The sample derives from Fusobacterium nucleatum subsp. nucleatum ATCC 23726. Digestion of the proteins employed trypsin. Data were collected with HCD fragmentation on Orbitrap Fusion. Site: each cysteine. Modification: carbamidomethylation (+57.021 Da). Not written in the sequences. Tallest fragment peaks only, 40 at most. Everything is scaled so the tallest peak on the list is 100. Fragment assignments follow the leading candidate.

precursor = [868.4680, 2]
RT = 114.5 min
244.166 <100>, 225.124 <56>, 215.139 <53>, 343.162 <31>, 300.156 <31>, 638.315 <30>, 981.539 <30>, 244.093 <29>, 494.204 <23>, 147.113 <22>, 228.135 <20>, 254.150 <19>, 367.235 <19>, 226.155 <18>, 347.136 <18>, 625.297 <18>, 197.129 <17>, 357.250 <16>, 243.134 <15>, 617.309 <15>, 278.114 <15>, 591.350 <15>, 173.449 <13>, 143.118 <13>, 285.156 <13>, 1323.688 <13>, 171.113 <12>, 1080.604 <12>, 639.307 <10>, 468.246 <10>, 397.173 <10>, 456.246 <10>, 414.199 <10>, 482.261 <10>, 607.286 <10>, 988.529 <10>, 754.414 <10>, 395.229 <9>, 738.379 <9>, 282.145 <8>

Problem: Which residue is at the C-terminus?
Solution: K, lysine.

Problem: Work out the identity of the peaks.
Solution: 147.11 y(1), 244.17 y(2), 357.25 y(3), 591.35 y(5), 754.41 y(6), 981.54 y(8), 1080.60 y(9), 1323.69 y(11), 243.13 b(2), 300.16 b(3), 226.16 y(2)-H2O, 225.12 b(2)-H2O, 282.15 b(3)-H2O, 395.23 b(4)-H2O, 638.32 b(6)-H2O, 215.14 a(2), 143.12 internal LG-CO, 171.11 internal LG, 228.14 internal LN, 244.09 internal NE, 278.11 internal NY, 285.16 internal GLN, 343.16 internal NEV, 414.20 internal GLNE, 456.25 internal LNEV

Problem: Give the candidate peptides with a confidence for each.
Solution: {"ELGLNEVINYSFIPK": 0.99}

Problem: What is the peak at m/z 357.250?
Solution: The peak at m/z 357.250 belongs to y(3), i.e. the last 3 residues (IPK), charge 1+.